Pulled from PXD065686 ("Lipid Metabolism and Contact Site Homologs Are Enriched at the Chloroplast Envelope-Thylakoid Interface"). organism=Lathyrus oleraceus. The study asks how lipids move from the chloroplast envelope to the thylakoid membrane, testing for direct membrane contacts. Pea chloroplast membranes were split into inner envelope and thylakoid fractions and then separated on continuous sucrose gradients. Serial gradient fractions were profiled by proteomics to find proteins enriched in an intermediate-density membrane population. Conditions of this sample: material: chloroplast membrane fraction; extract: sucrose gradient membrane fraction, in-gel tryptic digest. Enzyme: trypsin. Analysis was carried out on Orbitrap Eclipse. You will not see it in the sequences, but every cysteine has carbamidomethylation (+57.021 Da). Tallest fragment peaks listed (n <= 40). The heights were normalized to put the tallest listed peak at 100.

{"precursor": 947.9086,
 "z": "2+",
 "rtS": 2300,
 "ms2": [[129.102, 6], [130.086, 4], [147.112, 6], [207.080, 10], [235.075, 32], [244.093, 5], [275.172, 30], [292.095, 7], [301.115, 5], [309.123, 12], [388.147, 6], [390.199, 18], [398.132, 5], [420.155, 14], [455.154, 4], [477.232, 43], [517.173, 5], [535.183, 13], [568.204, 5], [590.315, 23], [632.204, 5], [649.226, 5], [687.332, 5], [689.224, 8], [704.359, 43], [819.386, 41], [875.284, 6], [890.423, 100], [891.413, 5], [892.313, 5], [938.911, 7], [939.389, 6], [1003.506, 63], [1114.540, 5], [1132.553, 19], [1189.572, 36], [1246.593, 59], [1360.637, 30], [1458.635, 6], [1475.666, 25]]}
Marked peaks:
y1: 147.112
y3: 275.172
y4: 390.199
y5: 477.232
y6: 590.315
y7: 704.359
y8: 819.386
y9: 890.423
y10: 1003.506
y11: 1132.553
y12: 1189.572
y13: 1246.593
y14: 1360.637
y15: 1475.666
b2: 235.075
b3: 292.095
b4: 420.155
b5: 535.183
b6: 649.226
b9: 892.313
y1-H2O: 129.102
y1-NH3: 130.086
y7-NH3: 687.332
y11-H2O: 1114.540
y15-NH3: 1458.635
b5-H2O: 517.173
b6-NH3: 632.204
b7-NH3: 689.224
b9-NH3: 875.284
a2: 207.080
prec-H2O²⁺: 938.911
prec-NH3²⁺: 939.389
int QD: 244.093
int GQD: 301.115
int SGQD: 388.147
Suggested sequence: M(ox)SGQDNGGEIADNLSDGAK, 0.99
Modifications: oxidation on M1; Calculated monoisotopic mass: 1893.8010 Da; Precursor mass error: +0.8 ppm; Share of listed intensity explained: 96%; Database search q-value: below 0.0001; Protein's organism: Pisum sativum; Neutral mass: 1893.803 Da